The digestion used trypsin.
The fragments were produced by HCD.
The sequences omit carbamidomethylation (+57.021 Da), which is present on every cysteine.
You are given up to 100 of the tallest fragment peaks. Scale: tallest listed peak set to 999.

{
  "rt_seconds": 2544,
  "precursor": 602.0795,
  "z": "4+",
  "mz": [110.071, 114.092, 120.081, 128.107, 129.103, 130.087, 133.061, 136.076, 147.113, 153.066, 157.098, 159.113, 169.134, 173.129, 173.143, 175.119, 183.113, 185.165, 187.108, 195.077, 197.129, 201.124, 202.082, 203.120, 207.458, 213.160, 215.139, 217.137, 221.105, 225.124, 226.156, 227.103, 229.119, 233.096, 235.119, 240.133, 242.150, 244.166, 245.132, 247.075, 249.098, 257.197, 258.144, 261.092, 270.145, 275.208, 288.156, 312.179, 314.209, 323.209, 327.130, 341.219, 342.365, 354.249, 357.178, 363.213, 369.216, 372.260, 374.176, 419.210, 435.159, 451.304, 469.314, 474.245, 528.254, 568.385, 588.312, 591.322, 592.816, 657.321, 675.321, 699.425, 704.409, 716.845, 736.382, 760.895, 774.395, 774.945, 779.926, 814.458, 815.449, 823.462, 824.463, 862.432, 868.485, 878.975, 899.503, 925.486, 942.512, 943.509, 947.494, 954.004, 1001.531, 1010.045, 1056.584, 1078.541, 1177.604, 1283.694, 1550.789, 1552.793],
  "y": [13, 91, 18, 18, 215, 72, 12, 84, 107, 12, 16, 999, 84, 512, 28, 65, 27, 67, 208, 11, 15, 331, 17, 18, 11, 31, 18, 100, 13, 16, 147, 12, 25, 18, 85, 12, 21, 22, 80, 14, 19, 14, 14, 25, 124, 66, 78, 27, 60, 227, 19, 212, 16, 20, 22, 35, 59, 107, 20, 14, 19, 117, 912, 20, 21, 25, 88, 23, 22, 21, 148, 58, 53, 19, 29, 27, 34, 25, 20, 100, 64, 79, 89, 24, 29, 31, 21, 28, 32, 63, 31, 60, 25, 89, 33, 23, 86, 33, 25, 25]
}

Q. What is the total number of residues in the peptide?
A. Length: 21 residues.

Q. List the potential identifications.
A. SVTVIMEPHKEVLQDMVPPKK [0.99]

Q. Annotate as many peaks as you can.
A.
- y1, 147.113
- y2, 275.208
- y3, 372.260
- y4, 469.314
- y5, 568.385
- y6, 699.425
- y7, 814.458
- y8, 942.512
- y11, 1283.694
- y14²⁺, 823.462
- y17²⁺, 1010.045
- b2, 187.108
- b3, 288.156
- y1-H2O, 129.103
- y1-NH3, 130.087
- y2-H2O, 257.197
- y3-H2O, 354.249
- y4-H2O, 451.304
- y8-NH3, 925.486
- y15-H2O²⁺, 878.975
- y17-NH3²⁺, 1001.531
- b3-H2O, 270.145
- b4-H2O, 369.216
- a2, 159.113
- int VP-CO, 169.134
- int VT-CO, 173.129
- int VT-H2O, 183.113
- int VI-CO, 185.165
- int VP, 197.129
- int VT, 201.124
- int VI, 213.160
- int IM-CO, 217.137
- int PK, 226.156
- int EP, 227.103
- int EV, 229.119
- int ME-CO, 233.096
- int PH, 235.119
- int KE-H2O, 240.133
- int LQ, 242.150
- int IM, 245.132
- int DM, 247.075
- int KE, 258.144
- int ME, 261.092
- int TVI, 314.209
- int PPK, 323.209
- int VLQ, 341.219
- int LQD, 357.178
- int PHK, 363.213
- int IME, 374.176
- int PHKEVL, 704.409
- imm. H, 110.071

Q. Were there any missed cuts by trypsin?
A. 2 altogether: after K10 and K20.

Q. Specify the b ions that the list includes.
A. b2 and b3.